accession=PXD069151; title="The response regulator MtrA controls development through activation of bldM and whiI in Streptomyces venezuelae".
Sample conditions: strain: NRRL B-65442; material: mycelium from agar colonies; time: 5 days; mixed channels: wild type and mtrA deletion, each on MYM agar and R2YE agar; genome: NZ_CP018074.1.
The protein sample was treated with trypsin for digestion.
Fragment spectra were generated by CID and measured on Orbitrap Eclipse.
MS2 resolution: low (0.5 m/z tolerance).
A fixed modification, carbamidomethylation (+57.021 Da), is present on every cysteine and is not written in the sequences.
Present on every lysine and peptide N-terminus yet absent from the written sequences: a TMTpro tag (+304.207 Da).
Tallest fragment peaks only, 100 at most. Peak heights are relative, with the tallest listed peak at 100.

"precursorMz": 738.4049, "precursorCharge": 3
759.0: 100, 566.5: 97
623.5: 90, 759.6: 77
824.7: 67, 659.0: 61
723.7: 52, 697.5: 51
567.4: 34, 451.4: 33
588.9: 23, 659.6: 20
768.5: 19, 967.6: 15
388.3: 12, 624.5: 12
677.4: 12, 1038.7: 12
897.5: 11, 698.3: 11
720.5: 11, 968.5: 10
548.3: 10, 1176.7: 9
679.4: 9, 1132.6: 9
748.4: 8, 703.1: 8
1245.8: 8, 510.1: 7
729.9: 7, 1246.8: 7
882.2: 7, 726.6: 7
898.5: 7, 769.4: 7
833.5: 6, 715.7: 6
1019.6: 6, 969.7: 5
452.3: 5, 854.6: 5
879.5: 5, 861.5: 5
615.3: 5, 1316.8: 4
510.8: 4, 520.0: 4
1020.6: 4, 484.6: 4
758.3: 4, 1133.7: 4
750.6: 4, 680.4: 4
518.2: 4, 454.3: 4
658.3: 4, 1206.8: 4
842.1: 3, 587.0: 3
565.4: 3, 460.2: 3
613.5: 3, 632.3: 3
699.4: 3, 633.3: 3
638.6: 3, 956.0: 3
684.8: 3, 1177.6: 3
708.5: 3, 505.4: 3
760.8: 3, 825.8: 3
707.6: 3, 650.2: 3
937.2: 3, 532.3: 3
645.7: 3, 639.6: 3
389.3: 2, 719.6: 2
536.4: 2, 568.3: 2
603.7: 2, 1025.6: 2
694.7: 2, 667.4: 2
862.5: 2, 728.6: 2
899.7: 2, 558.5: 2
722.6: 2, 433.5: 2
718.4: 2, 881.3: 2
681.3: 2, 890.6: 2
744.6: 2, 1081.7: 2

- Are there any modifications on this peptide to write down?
  No reportable modification.

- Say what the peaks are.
  451.4 (y1 +K), 566.5 (y2 +D), 697.5 (y3 +M), 768.5 (y4 +A), 897.5 (y5 +E), 1081.7 (y7 +IA), 720.5 (b4), 833.5 (b5 +I), 890.6 (b6 +G), 1019.6 (b7 +E), 1132.6 (b8 +L), 1245.8 (b9 +I), 623.5 (b9^2+), 1316.8 (b10 +A), 659.0 (b10^2+), 723.7 (b11^2+ +E), 759.0 (b12^2+ +A), 824.7 (b13^2+ +M), 548.3 (y2-18), 679.4 (y3-18), 879.5 (y5-18), 588.9 (y8-18^2+), 452.3 (y1 isotope), 567.4 (y2 isotope), 698.3 (y3 isotope), 769.4 (y4 isotope), 898.5 (y5 isotope), 1020.6 (b7 isotope), 1133.7 (b8 isotope), 1246.8 (b9 isotope)

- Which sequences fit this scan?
  ADTQIGELIAEAMDK
Confidence: 0.99

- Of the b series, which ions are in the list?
  b4, b5, b6, b7, b8, b9, b10, b11, b12 and b13.

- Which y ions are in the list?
  y1, y2, y3, y4, y5 and y7.

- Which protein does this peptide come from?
  Chaperonin GroEL (groL, A0A5P2AT64), residues 152 to 166.

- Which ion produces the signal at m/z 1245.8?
  That's b9 at m/z 1245.8, in other words the first 9 residues (ADTQIGELI), charge 1+.